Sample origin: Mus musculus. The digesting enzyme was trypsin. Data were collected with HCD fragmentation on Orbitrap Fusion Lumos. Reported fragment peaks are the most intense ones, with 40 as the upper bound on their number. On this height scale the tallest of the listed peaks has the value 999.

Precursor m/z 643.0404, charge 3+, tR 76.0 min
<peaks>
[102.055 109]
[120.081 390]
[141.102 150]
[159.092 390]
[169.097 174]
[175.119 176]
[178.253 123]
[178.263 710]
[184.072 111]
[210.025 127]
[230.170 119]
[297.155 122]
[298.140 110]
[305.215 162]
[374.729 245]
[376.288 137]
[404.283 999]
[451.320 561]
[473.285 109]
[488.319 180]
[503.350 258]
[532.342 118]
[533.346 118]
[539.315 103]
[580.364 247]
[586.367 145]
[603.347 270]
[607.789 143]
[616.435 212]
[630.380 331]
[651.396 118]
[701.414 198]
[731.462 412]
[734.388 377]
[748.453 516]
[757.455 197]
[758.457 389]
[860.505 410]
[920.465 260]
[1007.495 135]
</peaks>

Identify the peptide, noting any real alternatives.
[TMTpro]-VVLDEFTAPAEK[TMTpro]
P(correct): 0.99

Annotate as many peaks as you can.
{"102.055": "immonium E", "120.081": "immonium F", "141.102": "int AP-CO", "169.097": "int AP", "298.140": "int PAE", "305.215": "tag ion", "374.729": "y4++", "376.288": "a1", "404.283": "b1", "451.320": "y1", "503.350": "b2", "580.364": "y2", "616.435": "b3", "651.396": "y3", "731.462": "b4", "748.453": "y4", "860.505": "b5"}

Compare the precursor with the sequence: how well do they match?
Computed m/z 643.0393, giving +1.8 ppm error.